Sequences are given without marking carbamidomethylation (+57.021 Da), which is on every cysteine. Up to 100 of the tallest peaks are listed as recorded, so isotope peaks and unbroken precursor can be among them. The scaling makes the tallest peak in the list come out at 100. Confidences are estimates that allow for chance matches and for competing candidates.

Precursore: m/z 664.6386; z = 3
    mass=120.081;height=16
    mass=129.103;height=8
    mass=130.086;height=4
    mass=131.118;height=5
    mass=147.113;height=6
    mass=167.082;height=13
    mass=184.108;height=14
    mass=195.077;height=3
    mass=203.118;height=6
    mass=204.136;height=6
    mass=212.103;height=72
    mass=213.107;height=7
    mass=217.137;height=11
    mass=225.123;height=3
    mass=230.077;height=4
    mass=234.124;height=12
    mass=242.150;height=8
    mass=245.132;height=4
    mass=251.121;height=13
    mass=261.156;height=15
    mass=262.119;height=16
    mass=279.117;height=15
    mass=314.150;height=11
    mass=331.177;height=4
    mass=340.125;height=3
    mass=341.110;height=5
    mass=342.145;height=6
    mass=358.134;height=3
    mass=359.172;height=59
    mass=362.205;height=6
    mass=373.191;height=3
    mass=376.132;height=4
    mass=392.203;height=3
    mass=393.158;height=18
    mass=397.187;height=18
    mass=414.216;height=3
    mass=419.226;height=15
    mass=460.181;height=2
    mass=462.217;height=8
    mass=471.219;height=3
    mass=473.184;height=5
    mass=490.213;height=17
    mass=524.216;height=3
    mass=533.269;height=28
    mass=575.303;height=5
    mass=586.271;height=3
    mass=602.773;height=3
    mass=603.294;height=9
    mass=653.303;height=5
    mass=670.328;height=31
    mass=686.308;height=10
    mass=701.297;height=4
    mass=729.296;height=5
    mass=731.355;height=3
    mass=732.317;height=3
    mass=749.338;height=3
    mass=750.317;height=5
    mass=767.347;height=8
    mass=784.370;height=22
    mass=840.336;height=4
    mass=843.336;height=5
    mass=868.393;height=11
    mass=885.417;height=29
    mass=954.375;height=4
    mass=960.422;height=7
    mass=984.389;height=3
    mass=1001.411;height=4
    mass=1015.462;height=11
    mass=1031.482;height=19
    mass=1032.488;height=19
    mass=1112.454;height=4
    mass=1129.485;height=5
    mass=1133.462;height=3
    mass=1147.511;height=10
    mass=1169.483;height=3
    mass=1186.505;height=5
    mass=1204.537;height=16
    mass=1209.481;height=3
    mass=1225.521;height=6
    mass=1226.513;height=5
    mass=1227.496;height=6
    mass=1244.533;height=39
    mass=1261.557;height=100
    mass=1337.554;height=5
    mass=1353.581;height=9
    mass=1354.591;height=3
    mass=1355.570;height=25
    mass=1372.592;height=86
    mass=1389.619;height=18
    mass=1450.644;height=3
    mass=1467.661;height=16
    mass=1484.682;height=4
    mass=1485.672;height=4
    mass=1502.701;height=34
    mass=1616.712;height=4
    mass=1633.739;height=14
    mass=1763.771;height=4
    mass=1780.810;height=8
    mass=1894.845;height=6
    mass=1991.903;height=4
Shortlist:
1. PNFMLQGGDFTNHNGTGGK	0.99
Modified residues: none
Molecular formula: C85H126N26O28S
Calculated mass: 1990.8956 Da
Cleavages seen: 18 of 18
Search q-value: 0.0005
Assigned peaks: y13 (1261.557), y14-17 (1372.592), b2 (212.103), b3 (359.172), y13-17 (1244.533), y15 (1502.701), y7 (670.328), y9 (885.417), y6 (533.269), y8 (784.370), internal-NFM (393.158), y14 (1389.619), b4 (490.213), Imm-F (120.081), internal-NF (262.119), y12 (1204.537), y3 (261.156), y5 (419.226), internal-FM (279.117), y16 (1633.739), a2 (184.108), internal-FM-28 (251.121), internal-NF-28 (234.124), y10-17 (1015.462), y9-17 (868.393), internal-ML-28 (217.137), y14-18^2+ (686.308), y11 (1147.511), b5 (603.294), y8-17 (767.347), a4 (462.217), y1-18 (129.103), y17 (1780.810), internal-LQ (242.150), b9 (960.422), b2 isotope (213.107), y2 (204.136), y1 (147.113), y4 (362.205), b3-17 (342.145), y18 (1894.845), b4-17 (473.184), a5 (575.303), y7-17 (653.303), prec (1991.903), y15-18 (1484.682), a3 (331.177), y17-17 (1763.771), internal-GGD (230.077), y1-17 (130.086), internal-ML (245.132), y16-17 (1616.712), y12^2+ (602.773), b2-17 (195.077), internal-QGGD (358.134), internal-MLQ (373.191), internal-FML (392.203), b6 (731.355), b5-17 (586.271)

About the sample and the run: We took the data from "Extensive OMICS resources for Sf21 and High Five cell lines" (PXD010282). Species listed for the study: Spodoptera frugiperda and Trichoplusia ni. Experimental condition: strain: High Five; material: cells; extract: tryptic peptides, high pH reversed-phase prefractionated; method: MaxQuant Andromeda peak list, HCD FTMS. Protease: trypsin. Multiply charged fragments may be listed at their singly charged m/z, since the data were charge-deconvoluted.